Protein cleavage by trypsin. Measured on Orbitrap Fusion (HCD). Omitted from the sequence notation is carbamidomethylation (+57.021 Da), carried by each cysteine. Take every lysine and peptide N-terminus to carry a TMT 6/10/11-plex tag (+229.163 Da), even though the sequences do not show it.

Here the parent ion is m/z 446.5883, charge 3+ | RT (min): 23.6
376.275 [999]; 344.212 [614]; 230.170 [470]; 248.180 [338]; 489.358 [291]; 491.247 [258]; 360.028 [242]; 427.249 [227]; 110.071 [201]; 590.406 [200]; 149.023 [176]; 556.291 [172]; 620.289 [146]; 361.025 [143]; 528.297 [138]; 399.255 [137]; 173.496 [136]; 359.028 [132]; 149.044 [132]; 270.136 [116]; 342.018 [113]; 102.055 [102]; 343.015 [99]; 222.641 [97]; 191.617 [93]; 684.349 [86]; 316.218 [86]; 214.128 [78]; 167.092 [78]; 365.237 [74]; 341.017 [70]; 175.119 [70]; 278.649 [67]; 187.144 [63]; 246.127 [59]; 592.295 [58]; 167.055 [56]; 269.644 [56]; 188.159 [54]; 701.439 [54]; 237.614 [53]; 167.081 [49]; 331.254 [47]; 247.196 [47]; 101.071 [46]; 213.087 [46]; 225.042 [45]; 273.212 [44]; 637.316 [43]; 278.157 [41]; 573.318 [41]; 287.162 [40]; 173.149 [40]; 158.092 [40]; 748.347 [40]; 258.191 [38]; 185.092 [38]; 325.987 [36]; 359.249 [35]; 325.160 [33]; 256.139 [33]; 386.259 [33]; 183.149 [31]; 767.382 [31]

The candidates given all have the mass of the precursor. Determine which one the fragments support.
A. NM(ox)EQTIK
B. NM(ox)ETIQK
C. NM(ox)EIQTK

Pick A, NM(ox)EQTIK. b and y ions that find a matching peak: 7 for A, 4 for B and 4 for C.

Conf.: 99%
Peak annotations: y1+ (376.275); y2+ (489.358); y3+ (590.406); b1+ (344.212); b2+ (491.247); b3+ (620.289); b4+ (748.347); y1-NH3+ (359.249); y4-NH3+ (701.439); b2-CH4SO+ (427.249); b3-CH4SO+ (556.291); b4-CH4SO+ (684.349); a1+ (316.218); a3+ (592.295); imm Q (101.071); imm E (102.055); intact tag (230.170)